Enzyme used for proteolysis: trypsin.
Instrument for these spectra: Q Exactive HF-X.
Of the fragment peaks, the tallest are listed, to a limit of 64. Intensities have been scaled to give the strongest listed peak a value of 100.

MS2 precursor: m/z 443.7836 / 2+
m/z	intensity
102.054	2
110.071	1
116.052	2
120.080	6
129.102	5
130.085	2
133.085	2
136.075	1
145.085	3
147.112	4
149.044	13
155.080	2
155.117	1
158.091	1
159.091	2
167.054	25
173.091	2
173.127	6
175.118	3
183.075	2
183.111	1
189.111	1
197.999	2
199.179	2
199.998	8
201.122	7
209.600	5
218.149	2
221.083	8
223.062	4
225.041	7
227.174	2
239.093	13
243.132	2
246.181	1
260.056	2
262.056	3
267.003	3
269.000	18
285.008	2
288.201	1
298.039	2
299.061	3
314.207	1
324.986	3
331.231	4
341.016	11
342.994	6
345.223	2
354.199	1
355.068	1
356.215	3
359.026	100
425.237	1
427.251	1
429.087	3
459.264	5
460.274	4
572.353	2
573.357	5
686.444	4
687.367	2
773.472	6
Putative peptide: LSLIELAK [0.90]
PTMs: none
Theoretical neutral mass: 885.5535 Da
Explained intensity: 15%
Cleavages seen: 7 of 7
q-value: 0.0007
Precursor neutral mass: 885.553 Da
Ions assigned: 102.054 [immonium E]; 129.102 [y1-H2O]; 130.085 [y1-NH3]; 147.112 [y1]; 173.127 [a2]; 183.111 [b2-H2O]; 201.122 [b2]; 218.149 [y2]; 314.207 [b3]; 331.231 [y3]; 460.274 [y4]; 573.357 [y5]; 686.444 [y6]; 773.472 [y7]